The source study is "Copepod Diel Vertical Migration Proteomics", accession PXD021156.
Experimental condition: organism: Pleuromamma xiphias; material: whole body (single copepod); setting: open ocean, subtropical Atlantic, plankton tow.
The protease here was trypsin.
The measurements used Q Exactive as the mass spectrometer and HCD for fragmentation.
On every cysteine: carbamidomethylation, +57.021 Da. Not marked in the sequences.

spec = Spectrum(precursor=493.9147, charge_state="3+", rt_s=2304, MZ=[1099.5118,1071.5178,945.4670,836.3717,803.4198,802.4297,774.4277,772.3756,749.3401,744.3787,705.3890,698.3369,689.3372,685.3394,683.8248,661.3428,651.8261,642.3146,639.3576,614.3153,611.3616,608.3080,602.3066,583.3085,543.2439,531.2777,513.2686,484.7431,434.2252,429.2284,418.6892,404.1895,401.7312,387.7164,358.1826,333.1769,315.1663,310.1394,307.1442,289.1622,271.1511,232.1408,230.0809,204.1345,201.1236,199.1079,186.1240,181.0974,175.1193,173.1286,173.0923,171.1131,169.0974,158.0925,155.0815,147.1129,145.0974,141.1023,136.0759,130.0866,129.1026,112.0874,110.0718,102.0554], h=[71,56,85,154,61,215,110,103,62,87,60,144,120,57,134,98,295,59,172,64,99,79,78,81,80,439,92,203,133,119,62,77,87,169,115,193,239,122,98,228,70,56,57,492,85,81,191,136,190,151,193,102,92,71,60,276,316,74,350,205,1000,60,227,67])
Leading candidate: LSNRPAYM(+15.99)PSE(+14.02)GK (prob. 75%)
Observed mass: 1478.722 Da
Identified fragments: y_1 147.1129, y_2 204.1345, y_4 434.2252, y_5 531.2777, y_12 2+ 683.8248, b_2 201.1236, b_3 315.1663, b_6 639.3576, y_1-H2O 129.1026, y_1-NH3 130.0866, y_2-H2O 186.1240, y_5-H2O 513.2686, y_6-CH4SO 614.3153, y_9-CH4SO 945.4670, y_12-CH4SO 2+ 651.8261, a_2 173.1286, a_6 611.3616, int SNR 358.1826, immonium R-NH3 112.0874, immonium Y 136.0759